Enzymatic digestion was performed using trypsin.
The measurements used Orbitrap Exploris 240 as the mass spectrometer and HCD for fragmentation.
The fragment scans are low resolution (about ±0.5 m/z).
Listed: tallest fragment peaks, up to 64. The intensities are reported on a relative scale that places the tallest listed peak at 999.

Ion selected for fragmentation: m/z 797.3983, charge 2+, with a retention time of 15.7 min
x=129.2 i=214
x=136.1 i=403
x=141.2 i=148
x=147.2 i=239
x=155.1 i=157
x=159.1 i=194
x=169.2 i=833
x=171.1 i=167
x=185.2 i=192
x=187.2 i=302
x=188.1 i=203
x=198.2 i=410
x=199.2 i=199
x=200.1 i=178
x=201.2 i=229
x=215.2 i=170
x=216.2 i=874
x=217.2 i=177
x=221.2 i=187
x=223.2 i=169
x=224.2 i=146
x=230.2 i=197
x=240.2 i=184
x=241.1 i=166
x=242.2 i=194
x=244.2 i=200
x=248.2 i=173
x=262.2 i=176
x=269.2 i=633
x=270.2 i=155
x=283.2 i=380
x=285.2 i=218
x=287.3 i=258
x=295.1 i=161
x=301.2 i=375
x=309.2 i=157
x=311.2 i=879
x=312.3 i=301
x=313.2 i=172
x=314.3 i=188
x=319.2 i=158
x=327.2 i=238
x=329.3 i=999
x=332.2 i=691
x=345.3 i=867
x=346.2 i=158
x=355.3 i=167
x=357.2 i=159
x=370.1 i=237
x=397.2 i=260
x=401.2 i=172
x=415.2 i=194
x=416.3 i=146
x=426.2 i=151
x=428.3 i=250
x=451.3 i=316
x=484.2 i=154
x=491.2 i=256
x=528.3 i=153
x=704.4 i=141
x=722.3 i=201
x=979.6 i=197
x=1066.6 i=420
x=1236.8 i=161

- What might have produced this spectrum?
  1. AGASAGISGSGGYNVPTK, near certain

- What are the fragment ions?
    147.2 y1
  248.2 y2
  345.3 y3
  979.6 y10
  1066.6 y11
  1236.8 y13
  129.2 b2
  200.1 b3
  287.3 b4
  415.2 b6
  528.3 b7
  269.2 b4-H2O
  397.2 b6-H2O
  136.1 immonium Y

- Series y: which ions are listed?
  y1, y2, y3, y10, y11 and y13.